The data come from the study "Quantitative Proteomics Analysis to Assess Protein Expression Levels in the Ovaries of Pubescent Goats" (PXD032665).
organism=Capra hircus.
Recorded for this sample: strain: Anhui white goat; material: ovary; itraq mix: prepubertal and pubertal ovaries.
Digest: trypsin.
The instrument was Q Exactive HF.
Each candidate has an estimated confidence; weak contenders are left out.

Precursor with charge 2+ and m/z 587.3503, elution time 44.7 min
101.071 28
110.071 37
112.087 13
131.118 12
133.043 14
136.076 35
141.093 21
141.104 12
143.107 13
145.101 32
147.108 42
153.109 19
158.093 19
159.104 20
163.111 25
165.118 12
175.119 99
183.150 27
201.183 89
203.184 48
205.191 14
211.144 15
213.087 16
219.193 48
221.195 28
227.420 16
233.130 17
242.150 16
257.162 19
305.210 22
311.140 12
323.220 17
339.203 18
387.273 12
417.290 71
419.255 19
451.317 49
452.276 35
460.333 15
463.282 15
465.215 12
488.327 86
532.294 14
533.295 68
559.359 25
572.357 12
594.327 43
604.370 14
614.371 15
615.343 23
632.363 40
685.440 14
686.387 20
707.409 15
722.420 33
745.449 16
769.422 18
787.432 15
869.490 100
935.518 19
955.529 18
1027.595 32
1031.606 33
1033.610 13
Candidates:
* [+304.2054]-FYATLVR (confidence 95%)
Mass error: -0.0 ppm
Matched intensity: 25%
Cleavages seen: 5 of 6
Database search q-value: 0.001
Explained peaks:
imm R-NH3	112.09
imm Y	136.08
y1-NH3	158.09
y1	175.12
y2-NH3	257.16
y3	387.27
b1	452.28
y4	488.33
y5	559.36
b2	615.34
b3	686.39
y6	722.42
b4-H2O	769.42
b4	787.43